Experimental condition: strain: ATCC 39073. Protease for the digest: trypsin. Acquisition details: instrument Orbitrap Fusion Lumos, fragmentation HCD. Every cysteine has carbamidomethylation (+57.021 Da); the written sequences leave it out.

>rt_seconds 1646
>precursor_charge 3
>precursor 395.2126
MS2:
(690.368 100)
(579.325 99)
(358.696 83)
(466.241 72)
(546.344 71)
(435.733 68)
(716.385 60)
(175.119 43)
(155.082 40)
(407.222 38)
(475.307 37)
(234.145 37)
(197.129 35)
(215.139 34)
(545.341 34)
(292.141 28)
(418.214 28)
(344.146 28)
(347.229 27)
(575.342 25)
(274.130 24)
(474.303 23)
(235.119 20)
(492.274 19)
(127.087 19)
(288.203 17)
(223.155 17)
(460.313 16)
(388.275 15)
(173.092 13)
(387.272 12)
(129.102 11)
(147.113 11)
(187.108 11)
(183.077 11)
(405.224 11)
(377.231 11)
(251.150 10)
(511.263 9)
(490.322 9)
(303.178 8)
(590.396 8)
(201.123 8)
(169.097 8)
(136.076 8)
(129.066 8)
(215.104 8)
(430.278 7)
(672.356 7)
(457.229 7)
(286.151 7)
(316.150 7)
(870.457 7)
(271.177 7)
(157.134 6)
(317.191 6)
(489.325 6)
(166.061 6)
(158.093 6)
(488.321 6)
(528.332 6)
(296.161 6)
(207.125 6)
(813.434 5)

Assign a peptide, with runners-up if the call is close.
EALGPHIYQR
ID confidence: high

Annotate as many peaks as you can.
* 579.325 = y4
* 358.696 = y5++
* 466.241 = y3
* 435.733 = y7++
* 716.385 = y5
* 175.119 = y1
* 407.222 = y6++
* 292.141 = int GPH
* 492.274 = y8++
* 173.092 = a2
* 183.077 = b2-H2O
* 405.224 = int LGPH
* 511.263 = int PHIY
* 303.178 = y2
* 136.076 = imm(Y)
* 286.151 = y2-NH3
* 870.457 = y7
* 158.093 = y1-NH3
* 296.161 = b3-H2O
* 813.434 = y6
Likely interfering peptide: VDDILSK/2 at m/z 395.22, with y1 147.113, b2 215.104, y2 234.145, y3 347.229, y4 460.313, y5 575.342, y6 690.368